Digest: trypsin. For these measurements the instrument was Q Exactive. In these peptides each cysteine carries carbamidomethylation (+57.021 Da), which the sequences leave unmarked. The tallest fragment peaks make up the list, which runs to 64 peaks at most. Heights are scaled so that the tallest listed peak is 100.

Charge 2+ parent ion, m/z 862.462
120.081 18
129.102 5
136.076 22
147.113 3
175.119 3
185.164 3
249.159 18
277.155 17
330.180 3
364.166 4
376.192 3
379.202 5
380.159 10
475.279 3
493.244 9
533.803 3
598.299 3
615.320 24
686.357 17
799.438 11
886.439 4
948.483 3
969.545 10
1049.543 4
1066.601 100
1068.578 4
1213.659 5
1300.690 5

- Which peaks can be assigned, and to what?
  y1 (175.119) | y4 (376.192) | y7 (615.320) | y8 (686.357) | y9 (799.438) | y11 (969.545) | y12 (1066.601) | y12++ (533.803) | y13 (1213.659) | y14 (1300.690) | b2 (277.155) | y7-NH3 (598.299) | b4-H2O (493.244) | a2 (249.159) | imm. F (120.081) | imm. Y (136.076)

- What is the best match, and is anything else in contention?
  * YLFSFPGLLAPAASGGR: 99%